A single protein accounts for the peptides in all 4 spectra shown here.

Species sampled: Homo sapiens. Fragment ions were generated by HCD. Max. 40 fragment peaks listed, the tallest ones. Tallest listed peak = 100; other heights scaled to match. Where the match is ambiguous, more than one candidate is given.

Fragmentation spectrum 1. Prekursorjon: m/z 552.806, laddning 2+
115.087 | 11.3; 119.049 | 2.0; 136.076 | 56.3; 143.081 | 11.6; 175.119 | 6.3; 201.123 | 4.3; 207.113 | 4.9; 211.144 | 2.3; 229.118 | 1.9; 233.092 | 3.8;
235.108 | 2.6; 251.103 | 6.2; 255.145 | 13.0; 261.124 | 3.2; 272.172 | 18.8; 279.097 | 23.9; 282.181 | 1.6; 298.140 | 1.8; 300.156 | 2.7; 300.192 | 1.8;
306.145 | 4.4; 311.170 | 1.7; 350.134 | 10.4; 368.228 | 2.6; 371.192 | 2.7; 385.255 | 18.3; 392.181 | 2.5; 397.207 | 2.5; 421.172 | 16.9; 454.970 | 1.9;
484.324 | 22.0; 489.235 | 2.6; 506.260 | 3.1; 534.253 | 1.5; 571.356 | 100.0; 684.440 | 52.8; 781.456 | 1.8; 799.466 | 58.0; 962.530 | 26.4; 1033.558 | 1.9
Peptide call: AAYDISVLPR (0.99)
Fragment assignments: 115.087 is a2, 136.076 is Imm-Y, 143.081 is b2, 175.119 is y1, 201.123 is internal IS, 207.113 is internal AY-CO, 211.144 is internal LP, 229.118 is internal DI, 235.108 is internal AY, 251.103 is internal YD-CO, 255.145 is y2-NH3, 272.172 is y2, 279.097 is internal YD, 282.181 is internal ISV-H2O, 300.192 is internal ISV, 306.145 is b3, 350.134 is internal AYD, 368.228 is y3-NH3, 385.255 is y3, 392.181 is internal YDI, 421.172 is b4, 484.324 is y4, 506.260 is a5, 534.253 is b5, 571.356 is y5, 684.440 is y6, 781.456 is y7-H2O, 799.466 is y7, 962.530 is y8, 1033.558 is y9

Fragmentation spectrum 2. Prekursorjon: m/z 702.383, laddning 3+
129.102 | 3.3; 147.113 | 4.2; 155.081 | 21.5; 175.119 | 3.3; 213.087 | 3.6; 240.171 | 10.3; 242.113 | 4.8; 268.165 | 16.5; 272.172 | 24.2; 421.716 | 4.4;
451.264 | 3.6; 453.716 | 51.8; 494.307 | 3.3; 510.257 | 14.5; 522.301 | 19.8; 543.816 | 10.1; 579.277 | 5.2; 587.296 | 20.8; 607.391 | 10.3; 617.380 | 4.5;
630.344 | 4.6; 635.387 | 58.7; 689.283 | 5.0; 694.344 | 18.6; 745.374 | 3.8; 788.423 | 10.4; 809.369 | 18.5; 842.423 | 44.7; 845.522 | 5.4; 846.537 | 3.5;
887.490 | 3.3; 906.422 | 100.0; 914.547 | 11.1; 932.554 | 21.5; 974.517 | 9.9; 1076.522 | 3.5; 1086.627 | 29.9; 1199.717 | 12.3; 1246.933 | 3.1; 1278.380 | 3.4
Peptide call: LASLHLPLSPGLPDSM[Oxidation]ELAK (0.99)
Fragment assignments: 129.102 is y1-H2O, 147.113 is y1, 155.081 is internal PG, 213.087 is internal PD, 242.113 is internal SPG, 268.165 is internal PGL, 421.716 is y8-CH4SO^2+, 451.264 is internal SLHL, 453.716 is y8^2+, 494.307 is a5, 510.257 is y9^2+, 522.301 is b5, 543.816 is b11^2+, 587.296 is y11^2+, 607.391 is a6, 617.380 is b6-H2O, 630.344 is y6-CH4SO, 635.387 is b6, 689.283 is internal PDSM[Oxidation]EL, 694.344 is y6, 745.374 is y7-CH4SO, 809.369 is y7, 842.423 is y8-CH4SO, 845.522 is b8, 906.422 is y8, 914.547 is b9-H2O, 932.554 is b9, 1076.522 is y10, 1086.627 is b11, 1199.717 is b12

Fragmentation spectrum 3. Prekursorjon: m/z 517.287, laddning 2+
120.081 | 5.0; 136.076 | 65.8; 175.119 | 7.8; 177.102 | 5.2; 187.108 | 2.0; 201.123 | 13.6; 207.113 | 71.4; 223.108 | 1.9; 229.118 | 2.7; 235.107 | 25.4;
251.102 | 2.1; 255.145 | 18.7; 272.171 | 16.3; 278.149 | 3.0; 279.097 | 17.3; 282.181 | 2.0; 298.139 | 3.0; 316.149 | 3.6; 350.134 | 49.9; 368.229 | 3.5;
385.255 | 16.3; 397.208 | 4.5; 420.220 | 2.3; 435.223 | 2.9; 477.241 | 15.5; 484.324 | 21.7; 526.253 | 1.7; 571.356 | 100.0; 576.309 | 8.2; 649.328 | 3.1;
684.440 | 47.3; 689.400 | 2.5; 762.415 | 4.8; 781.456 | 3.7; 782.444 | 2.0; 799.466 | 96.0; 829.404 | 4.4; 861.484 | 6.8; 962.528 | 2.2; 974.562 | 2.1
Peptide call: AYDISVLPR (0.99)
Fragment assignments: 136.076 is Imm-Y, 175.119 is y1, 187.108 is internal SV, 201.123 is internal IS, 207.113 is a2, 229.118 is internal DI, 235.107 is b2, 251.102 is internal YD-CO, 255.145 is y2-NH3, 272.171 is y2, 279.097 is internal YD, 298.139 is internal DIS-H2O, 316.149 is internal DIS, 350.134 is b3, 368.229 is y3-NH3, 385.255 is y3, 484.324 is y4, 571.356 is y5, 684.440 is y6, 781.456 is y7-H2O, 782.444 is y7-NH3, 799.466 is y7, 962.528 is y8

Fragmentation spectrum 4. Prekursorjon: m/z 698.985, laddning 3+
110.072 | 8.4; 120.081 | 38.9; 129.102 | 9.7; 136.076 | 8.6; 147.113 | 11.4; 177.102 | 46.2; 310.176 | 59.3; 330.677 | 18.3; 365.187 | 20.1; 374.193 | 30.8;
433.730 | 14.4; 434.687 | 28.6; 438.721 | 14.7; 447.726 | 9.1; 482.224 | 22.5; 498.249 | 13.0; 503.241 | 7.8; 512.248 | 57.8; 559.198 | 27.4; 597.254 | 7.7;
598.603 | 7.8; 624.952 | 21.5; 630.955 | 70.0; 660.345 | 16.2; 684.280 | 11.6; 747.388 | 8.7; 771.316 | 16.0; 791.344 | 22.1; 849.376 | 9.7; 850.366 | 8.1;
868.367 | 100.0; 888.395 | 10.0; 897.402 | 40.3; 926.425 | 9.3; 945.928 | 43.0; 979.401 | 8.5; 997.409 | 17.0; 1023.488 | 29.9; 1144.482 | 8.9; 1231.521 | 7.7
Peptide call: GFPPTLGGHSFEPSSDGDYK (0.99)
Fragment assignments: 110.072 is Imm-H, 120.081 is Imm-F, 129.102 is y1-H2O, 136.076 is Imm-Y, 147.113 is y1, 177.102 is a2, 310.176 is y2, 434.687 is y8^2+, 482.224 is y4, 559.198 is internal PSSDGD, 597.254 is y5, 598.603 is y17^3+, 630.955 is y18^3+, 684.280 is y6, 771.316 is y7, 868.367 is y8, 888.395 is y17-H2O^2+, 897.402 is y17^2+, 945.928 is y18^2+, 979.401 is y9-H2O, 997.409 is y9, 1144.482 is y10, 1231.521 is y11

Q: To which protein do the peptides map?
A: Homeobox protein aristaless-like 3 (ALX3, O95076).

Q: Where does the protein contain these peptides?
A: LASLHLPLSPGLPDSMELAK (129-148), AAYDISVLPR (226-235), AYDISVLPR (227-235), GFPPTLGGHSFEPSSDGDYK (302-321).

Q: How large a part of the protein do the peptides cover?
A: 50 of 343 residues; coverage 15%.